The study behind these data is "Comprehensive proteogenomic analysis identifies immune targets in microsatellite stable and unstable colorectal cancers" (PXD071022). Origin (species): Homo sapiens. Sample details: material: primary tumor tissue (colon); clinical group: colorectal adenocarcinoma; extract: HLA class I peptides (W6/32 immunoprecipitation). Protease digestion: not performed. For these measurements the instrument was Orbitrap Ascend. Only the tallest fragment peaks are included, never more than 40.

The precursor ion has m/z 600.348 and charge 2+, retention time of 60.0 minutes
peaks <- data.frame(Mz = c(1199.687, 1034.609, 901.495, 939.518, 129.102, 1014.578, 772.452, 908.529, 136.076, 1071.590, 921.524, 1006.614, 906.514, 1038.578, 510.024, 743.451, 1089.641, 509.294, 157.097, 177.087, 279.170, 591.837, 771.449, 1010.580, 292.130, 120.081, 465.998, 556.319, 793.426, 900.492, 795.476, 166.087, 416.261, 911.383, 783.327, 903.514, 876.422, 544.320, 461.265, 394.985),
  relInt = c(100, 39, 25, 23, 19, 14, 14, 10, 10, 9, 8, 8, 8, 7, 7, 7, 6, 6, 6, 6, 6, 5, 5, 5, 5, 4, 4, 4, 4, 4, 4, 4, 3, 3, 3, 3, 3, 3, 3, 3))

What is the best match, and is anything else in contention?
1. KYMTAVVKLF 99%

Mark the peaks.
- 166.09: y1
- 279.17: y2
- 908.53: y8
- 1071.59: y9
- 793.43: b7
- 921.52: b8
- 461.27: b8++
- 1034.61: b9
- 903.51: b8-H2O
- 509.29: b9-NH3++
- 1006.61: a9
- 591.84: prec-NH3++
- 1199.69: prec
- 120.08: imm F
- 136.08: imm Y
Apparently also in the isolation window: SPIENIQRVAA, 2+, precursor 599.33. Ions: y4 416.26, y5 544.32, y7 771.45, y8 900.49